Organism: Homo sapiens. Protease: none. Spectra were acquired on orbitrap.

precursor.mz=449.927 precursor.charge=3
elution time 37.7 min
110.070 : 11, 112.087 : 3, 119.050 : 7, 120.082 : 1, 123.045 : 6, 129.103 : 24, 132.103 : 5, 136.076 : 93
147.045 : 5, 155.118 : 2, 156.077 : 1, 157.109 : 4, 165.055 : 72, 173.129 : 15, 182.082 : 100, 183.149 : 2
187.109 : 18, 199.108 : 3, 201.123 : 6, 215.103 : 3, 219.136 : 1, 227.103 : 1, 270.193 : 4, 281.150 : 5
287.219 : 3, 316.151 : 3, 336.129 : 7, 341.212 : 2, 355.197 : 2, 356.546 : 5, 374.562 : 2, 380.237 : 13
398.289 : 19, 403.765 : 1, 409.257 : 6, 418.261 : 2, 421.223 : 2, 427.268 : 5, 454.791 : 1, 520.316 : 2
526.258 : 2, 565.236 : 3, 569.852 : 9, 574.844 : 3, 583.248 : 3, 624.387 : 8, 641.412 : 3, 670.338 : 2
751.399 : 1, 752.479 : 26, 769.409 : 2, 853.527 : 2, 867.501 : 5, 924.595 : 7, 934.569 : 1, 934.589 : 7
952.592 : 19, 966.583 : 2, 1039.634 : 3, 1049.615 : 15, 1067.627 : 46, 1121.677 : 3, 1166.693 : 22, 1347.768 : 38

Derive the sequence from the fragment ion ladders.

The precursor ion at m/z 449.927 carries charge 3+, so its neutral mass is 1346.759 Da.

b-ion ladder, read starting at the N-terminus, from a single proton (1.007):
b2 270.193: +269.186 = perhaps L/I + R (order unknown)
b3 398.289: +128.096 = K
b5 624.387: +226.098 = perhaps E + P (order unknown)
b6 752.479: +128.092 = K
b7 853.527: +101.048 = T
b8 952.592: +99.065 = V
b9 1067.627: +115.035 = D
b10 1166.693: +99.066 = V
Last b ion to whole peptide (MH+, less water): 163.06 = Y

Reading, N- to C-terminus: [269.186]K[226.098]KTVDVY (unresolved stretches are given as masses).

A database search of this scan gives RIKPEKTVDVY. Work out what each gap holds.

RI weighs 269.185, for the gap of 269.186.
PE weighs 226.095, for the gap of 226.098.
Its calculated mass is 1346.756 Da, and the precursor gives 1346.759.

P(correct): 0.99
Labelled peaks:
- 112.087: R-NH3 immonium
- 136.076: Y immonium
- 173.129: internal-TV-CO
- 182.082: y1
- 187.109: internal-VD-CO
- 199.108: internal-PE-CO
- 201.123: internal-TV
- 215.103: internal-VD
- 227.103: internal-PE
- 270.193: b2
- 281.150: y2
- 316.151: internal-TVD
- 355.197: internal-KPE
- 398.289: b3
- 418.261: b7-H2O^2
- 427.268: b7^2
- 574.844: b10-H2O^2
- 624.387: b5
- 670.338: internal-PEKTVD
- 752.479: b6
- 853.527: b7
- 934.589: b8-H2O
- 952.592: b8
- 1039.634: a9
- 1049.615: b9-H2O
- 1067.627: b9
- 1166.693: b10
- 1347.768: precursor